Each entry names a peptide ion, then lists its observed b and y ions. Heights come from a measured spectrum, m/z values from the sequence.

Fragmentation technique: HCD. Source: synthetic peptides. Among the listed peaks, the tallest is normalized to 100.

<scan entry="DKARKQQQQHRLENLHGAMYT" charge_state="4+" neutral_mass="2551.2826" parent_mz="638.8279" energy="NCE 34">
<mz_values>120.066 236.137 244.129 283.129 428.243 471.267 492.273 549.633 556.302 587.647 624.831 625.342 671.028 690.035 702.882 713.714 757.394 759.424 770.394 823.945 880.967 937.509 1006.038 1070.068</mz_values>
<intensity_values>35 1 1 20 2 1 4 3 2 20 1 36 21 100 2 69 10 1 1 4 14 24 1 1</intensity_values>
<assignment>"y1" "b4^2" "b2" "y2" "b7^2" "b4" "b8^2" "b13^3" "b9^2" "b14^3" "b10^2" "b15^3" "b16^3" "b17^3" "b11^2" "b18^3" "b19^3" "b12^2" "y19^3" "b13^2" "b14^2" "b15^2" "b16^2" "b18^2"</assignment>
</scan>

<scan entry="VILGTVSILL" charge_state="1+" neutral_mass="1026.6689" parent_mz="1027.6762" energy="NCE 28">
<mz_values>213.160 245.186 326.244 383.265 484.313 583.381 670.413 783.497 896.582</mz_values>
<intensity_values>28 19 18 13 70 52 100 84 81</intensity_values>
<assignment>"b2" "y2" "b3" "b4" "b5" "b6" "b7" "b8" "b9"</assignment>
</scan>

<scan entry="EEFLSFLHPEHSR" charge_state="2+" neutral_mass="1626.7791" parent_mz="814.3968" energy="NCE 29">
<mz_values>175.119 259.092 262.151 381.686 399.210 406.161 438.228 502.248 511.762 519.245 528.253 555.278 606.277 611.820 625.305 685.354 749.875 753.345 762.364 866.429 875.448 1003.488 1022.517 1109.549 1222.633 1229.584 1366.643 1369.701 1453.675</mz_values>
<intensity_values>5 21 5 5 11 24 1 1 4 5 3 15 6 12 100 24 6 7 58 5 26 19 18 37 9 2 1 3 1</intensity_values>
<assignment>"y1" "b2" "y2" "y6^2" "y3" "b3" "y7^2" "b8^2" "y8^2" "b4" "y4" "y9^2" "b5" "y10^2" "y5" "y11^2" "y12^2" "b6" "y6" "b7" "y7" "b8" "y8" "y9" "y10" "b10" "b11" "y11" "b12"</assignment>
</scan>

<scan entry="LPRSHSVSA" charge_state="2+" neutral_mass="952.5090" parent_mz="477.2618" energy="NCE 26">
<mz_values>177.087 296.172 339.688 389.222 420.720 432.738 591.336 678.368 743.379 777.437 840.432</mz_values>
<intensity_values>40 13 100 80 29 54 19 29 9 35 16</intensity_values>
<assignment>"y2" "b5^2" "b6^2" "b7^2" "y8^2" "b8^2" "b5" "b6" "y7" "b7" "y8"</assignment>
</scan>

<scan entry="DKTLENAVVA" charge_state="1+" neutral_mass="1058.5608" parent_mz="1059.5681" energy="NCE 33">
<mz_values>189.123 244.129 345.177 458.261 587.304 701.346 772.384 871.452 970.520</mz_values>
<intensity_values>3 53 56 39 80 31 79 100 41</intensity_values>
<assignment>"y2" "b2" "b3" "b4" "b5" "b6" "b7" "b8" "b9"</assignment>
</scan>

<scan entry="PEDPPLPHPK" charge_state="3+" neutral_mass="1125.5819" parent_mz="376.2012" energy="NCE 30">
<mz_values>147.113 191.116 239.642 244.166 342.130 381.224 393.237 439.182 478.277 536.235 649.319 688.414</mz_values>
<intensity_values>35 3 7 63 31 12 7 100 50 17 3 4</intensity_values>
<assignment>"y1" "y3^2" "y4^2" "y2" "b3" "y3" "y7^2" "b4" "y4" "b5" "b6" "y6"</assignment>
</scan>

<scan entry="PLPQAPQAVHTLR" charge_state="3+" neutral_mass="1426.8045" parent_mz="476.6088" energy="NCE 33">
<mz_values>175.119 211.144 263.658 288.203 313.193 389.251 412.741 461.267 496.785 507.293 526.310 560.815 604.345 609.341 625.378 696.415 824.474 921.526 992.564 1120.622</mz_values>
<intensity_values>78 100 26 9 16 23 15 98 70 13 66 14 6 94 18 28 14 96 49 6</intensity_values>
<assignment>"y1" "b2" "y4^2" "y2" "y5^2" "y3" "y7^2" "y8^2" "y9^2" "b5" "y4" "y10^2" "b6" "y11^2" "y5" "y6" "y7" "y8" "y9" "y10"</assignment>
</scan>